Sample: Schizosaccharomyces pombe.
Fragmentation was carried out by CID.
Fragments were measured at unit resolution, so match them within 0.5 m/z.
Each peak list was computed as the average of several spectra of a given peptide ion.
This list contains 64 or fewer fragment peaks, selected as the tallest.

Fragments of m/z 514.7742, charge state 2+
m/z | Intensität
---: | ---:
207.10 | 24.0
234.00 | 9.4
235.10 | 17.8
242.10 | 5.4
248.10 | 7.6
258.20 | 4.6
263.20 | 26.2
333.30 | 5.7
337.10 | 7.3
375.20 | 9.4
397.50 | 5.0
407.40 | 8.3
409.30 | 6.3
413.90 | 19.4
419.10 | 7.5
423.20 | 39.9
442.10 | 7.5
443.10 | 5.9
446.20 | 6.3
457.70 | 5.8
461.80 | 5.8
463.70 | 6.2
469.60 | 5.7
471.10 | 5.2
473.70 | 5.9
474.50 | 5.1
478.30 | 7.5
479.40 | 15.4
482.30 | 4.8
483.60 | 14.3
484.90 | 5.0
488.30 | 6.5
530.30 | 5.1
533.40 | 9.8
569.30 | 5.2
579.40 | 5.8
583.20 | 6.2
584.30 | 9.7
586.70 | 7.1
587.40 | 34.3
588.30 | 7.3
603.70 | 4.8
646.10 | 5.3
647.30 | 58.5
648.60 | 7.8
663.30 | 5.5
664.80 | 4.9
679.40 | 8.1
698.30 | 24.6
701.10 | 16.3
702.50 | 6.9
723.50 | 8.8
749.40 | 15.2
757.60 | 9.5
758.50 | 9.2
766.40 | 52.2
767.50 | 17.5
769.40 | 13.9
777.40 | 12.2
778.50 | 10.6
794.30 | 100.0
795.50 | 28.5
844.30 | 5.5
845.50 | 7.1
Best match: AYFNSLVSK
Estimated probability: 0.99
Modifications: none; Explained intensity: 33%; Backbone bonds with an ion: 7 of 8; Source protein: Queuine tRNA-ribosyltransferase catalytic subunit (SPAC1687.19c, O94460)
What each peak is: y7 at 794.30, y6 at 647.30, a2 at 207.10, b2 at 235.10, y8²⁺ at 479.40, b7-H2O or y7-NH3 at 777.40, y5 at 533.40, y2 at 234.00, b6-NH3 at 679.40, b4-H2O at 478.30, y4 at 446.20, b5 at 583.20, y3 at 333.30